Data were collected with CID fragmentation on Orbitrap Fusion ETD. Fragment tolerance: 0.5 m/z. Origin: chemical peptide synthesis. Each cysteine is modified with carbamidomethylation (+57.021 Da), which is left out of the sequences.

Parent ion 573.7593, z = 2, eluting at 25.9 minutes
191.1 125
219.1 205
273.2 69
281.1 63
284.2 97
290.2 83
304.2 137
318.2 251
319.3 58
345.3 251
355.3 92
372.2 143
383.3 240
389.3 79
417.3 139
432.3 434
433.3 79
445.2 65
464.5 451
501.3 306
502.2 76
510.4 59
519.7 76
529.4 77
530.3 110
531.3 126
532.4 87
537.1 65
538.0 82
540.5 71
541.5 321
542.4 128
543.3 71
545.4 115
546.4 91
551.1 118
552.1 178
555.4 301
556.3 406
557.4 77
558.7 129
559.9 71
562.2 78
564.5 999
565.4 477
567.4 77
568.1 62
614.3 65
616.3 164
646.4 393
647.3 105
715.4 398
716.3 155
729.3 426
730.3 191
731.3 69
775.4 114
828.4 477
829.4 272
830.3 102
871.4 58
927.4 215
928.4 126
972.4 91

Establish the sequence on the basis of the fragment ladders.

The precursor has m/z 573.7593 and charge 2+, which gives a neutral mass of 1145.504 Da.

In the y series, reading runs from the C-terminus and begins at water plus a proton (19.018):
y2 304.2: +285.2 = a gap that fits E + R, or V + W (order open)
y3 432.3: +128.1 = K/Q
y4 531.3: +99.0 = V
y5 646.4: +115.1 = D
y6 775.4: +129.0 = E
From the end of the y ladder to the whole peptide (MH+): 371.1 = a gap, left open

b series, N-terminal residue first, counted from a proton (1.007):
b 372.2: +371.2 = a gap, left open
b 501.3: +129.1 = E
b 616.3: +115.0 = D
b 715.4: +99.1 = V
b 972.4: +257.0 = a gap that fits A + W, or C(+57.02) + P, or E + K/Q, or R + T (order open)
Final b -> MH+ less water: 156.1 = R

Across the two ladders, b 972.4 to the complement of y 304.2: 129.1 = E

Reading, N- to C-terminus: [gap 371.2]EDV(K/Q)ER (unresolved stretches are given as masses).

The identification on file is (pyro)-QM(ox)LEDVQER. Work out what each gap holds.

371.2: (pyro)-QM(ox)L, 371.151 by calculation
Calculated mass 1145.502 Da; observed 1145.504 Da.

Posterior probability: 99%
Annotated peaks: y2 304.2, b3-NH3 355.3, b3 372.2, y3 432.3, y3+i 433.3, b4 501.3, b4+i 502.2, y4 531.3, precursor-H2O^2 564.5, b5 616.3, y5 646.4, y5+i 647.3, b6 715.4, b6+i 716.3, y6 775.4, y7-NH3 871.4, b8 972.4